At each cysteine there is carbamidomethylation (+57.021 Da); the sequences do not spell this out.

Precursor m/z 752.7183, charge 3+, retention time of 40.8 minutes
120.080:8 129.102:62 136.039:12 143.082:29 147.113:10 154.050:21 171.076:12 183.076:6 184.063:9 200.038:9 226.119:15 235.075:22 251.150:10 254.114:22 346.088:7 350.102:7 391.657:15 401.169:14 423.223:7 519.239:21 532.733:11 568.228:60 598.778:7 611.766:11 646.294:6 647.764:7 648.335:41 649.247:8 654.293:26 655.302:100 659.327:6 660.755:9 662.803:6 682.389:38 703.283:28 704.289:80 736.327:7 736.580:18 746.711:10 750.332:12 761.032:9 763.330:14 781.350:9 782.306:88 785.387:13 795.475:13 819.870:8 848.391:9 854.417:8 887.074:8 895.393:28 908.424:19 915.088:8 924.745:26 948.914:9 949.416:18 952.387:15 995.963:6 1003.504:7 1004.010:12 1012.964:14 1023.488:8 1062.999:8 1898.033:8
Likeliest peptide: HLDGQETPY[Phospho]LVKLPLPAER (0.60)
Fragment ions: 682.389 y6, 795.475 y7, 1003.504 y17++, 251.150 b2, 781.350 b7, 746.711 precursor-H2O+++, 1004.010 y17++ isotope

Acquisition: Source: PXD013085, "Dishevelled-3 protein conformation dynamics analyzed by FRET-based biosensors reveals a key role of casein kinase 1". Sample source (organism): Homo sapiens. Enzymatic digestion was performed using trypsin. MS2 fragmentation method: HCD.